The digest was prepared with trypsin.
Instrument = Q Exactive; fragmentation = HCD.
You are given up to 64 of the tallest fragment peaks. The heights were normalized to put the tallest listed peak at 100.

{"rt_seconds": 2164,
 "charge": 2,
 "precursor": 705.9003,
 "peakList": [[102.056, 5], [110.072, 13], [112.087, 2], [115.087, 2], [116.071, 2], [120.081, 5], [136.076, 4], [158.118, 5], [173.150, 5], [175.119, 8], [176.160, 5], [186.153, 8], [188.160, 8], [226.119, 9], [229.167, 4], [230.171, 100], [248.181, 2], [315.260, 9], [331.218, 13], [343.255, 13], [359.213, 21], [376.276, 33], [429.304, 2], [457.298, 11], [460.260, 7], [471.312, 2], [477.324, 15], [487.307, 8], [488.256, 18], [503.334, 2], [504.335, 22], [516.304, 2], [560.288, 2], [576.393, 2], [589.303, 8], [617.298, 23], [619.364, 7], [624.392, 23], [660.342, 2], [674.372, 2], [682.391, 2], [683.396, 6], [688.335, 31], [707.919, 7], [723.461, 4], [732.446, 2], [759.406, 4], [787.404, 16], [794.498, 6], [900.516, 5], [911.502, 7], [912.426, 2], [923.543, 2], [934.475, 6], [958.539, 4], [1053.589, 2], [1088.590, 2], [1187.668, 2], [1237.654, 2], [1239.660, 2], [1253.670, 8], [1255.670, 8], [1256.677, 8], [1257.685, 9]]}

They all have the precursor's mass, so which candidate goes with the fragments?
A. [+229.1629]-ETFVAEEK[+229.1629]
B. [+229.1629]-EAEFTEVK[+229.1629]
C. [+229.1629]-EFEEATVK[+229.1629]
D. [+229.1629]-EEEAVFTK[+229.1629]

[+229.1629]-EEEAVFTK[+229.1629], candidate D.

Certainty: confident
Labelled peaks: 230.171 = cleaved tag, 376.276 = y1, 688.335 = b4, 617.298 = b3, 624.392 = y3, 359.213 = b1, 488.256 = b2, 787.404 = b5, 477.324 = y2, 331.218 = a1, 589.303 = a3, 460.260 = a2, 794.498 = y5, 934.475 = b6, 102.056 = imm. E, 120.081 = imm. F, 759.406 = a5, 723.461 = y4, 923.543 = y6, 660.342 = a4